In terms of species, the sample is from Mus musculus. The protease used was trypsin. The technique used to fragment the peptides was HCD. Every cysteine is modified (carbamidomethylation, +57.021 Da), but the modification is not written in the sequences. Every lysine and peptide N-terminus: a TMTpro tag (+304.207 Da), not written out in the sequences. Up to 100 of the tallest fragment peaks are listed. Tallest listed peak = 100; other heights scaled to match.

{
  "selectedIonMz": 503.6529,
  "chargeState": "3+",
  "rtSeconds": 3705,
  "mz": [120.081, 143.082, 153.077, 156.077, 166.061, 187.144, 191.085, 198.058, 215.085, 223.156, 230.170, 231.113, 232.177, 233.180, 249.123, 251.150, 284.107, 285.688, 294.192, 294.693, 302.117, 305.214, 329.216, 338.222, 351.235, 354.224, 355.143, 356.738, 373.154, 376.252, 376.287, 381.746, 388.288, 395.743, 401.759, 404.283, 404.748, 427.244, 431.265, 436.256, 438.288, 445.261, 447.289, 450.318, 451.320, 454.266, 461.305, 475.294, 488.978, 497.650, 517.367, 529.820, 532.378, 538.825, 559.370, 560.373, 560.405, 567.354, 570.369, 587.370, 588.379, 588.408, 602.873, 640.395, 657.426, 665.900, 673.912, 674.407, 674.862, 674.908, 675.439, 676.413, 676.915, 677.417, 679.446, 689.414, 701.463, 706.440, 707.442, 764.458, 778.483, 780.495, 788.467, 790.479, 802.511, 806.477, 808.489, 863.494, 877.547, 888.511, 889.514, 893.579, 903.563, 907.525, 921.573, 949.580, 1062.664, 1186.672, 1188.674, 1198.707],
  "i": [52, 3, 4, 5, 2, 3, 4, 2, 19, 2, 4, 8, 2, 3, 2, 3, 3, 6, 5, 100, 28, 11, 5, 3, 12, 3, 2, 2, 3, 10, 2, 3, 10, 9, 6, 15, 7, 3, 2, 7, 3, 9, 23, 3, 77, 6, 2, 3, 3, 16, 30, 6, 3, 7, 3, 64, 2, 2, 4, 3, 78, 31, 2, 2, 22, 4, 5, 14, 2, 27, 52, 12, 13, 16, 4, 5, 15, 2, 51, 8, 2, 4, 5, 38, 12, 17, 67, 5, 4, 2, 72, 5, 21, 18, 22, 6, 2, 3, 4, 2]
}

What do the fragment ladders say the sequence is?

Precursor: m/z 503.6529; charge: 3+; neutral mass: 1507.937 Da.

y ladder from the C-terminus, baseline water + proton = 19.018:
y1 451.320: +432.302 = K(+304.21)
y2 588.379: +137.059 = H
y3 701.463: +113.084 = L/I
y4 802.511: +101.048 = T
y5 949.580: +147.069 = F
y6 1062.664: +113.084 = L/I
From the end of the y ladder to the whole peptide (MH+): 446.28 = maybe A + A, after taking off the terminal +304.21

b-ion series, N-terminus onward, starting at 1.007 (a proton):
b1 376.252: +375.245 = A with the terminal +304.21
b2 447.289: +71.037 = A
b3 560.373: +113.084 = L/I
b4 707.442: +147.069 = F
b5 808.489: +101.047 = T
b6 921.573: +113.084 = L/I
Delta (MH+ - H2O - last b): 569.36 = a gap consistent with H + K(+304.21)

The match is AALFTIHK (calculated mass 1507.937 Da). Telling L from I takes more than these masses.

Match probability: 0.99
Marked peaks:
120.081: imm. F
223.156: int IH-CO
231.113: int FT-H2O
249.123: int FT
251.150: int IH
294.693: y2^2
305.214: whole tag
351.235: y3^2
376.252: b1
401.759: y4^2
447.289: b2
451.320: y1
475.294: y5^2
497.650: precursor-H2O^3
529.820: b7^2
532.378: a3
560.373: b3
567.354: y7^2
570.369: y2-H2O
588.379: y2
679.446: a4
701.463: y3
707.442: b4
780.495: a5
790.479: b5-H2O
802.511: y4
808.489: b5
893.579: a6
903.563: b6-H2O
921.573: b6
949.580: y5
1062.664: y6